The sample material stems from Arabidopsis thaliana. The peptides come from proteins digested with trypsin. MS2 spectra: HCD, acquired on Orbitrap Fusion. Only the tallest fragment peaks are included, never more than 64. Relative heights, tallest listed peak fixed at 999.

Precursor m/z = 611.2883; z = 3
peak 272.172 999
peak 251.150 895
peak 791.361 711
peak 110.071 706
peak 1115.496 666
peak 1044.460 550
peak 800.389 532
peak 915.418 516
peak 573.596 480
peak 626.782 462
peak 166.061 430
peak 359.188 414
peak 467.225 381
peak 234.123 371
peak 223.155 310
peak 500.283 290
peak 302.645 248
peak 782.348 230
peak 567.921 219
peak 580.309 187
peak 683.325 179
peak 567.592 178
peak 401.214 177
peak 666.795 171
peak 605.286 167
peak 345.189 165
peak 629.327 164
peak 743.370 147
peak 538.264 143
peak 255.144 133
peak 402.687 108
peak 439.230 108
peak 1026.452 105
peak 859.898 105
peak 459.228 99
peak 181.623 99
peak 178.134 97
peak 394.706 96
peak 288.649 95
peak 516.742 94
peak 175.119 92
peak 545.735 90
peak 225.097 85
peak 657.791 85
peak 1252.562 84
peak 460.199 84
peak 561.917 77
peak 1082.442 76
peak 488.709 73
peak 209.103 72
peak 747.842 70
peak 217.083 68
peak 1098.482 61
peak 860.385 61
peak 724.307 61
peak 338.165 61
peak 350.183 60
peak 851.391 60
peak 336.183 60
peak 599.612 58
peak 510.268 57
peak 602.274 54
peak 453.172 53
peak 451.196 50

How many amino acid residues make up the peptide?
A total of 16 residues.

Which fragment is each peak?
  175.119 y1 +R
  272.172 y2 +P
  401.214 y3 +E
  500.283 y4 +V
  629.327 y5 +E
  743.370 y6 +N
  800.389 y7 +G
  915.418 y8 +D
  1044.460 y9 +E
  1115.496 y10 +A
  1252.562 y11 +H
  626.782 y11++
  683.325 y12++ +L
  747.842 y13++ +E
  791.361 y14++ +S
  859.898 y15++ +H
  573.596 y15+++
  251.150 b2 +LH
  467.225 b4 +SE
  580.309 b5 +L
  359.188 b6++ +H
  394.706 b7++ +A
  459.228 b8++ +E
  516.742 b9++ +D
  602.274 b11++ +GN
  666.795 b12++ +E
  255.144 y2-NH3
  1026.452 y9-H2O
  350.183 b6-H2O++
  657.791 b12-H2O++
  223.155 a2
  439.230 a4
  605.286 precursor-H2O+++
  209.103 internal HA
  217.083 internal SE
  225.097 internal HS
  453.172 internal HAED
  110.071 imm(H)

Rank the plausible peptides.
LHSELHAEDGNEVEPR
Confidence in the match: secure
Not ruled out: none in contention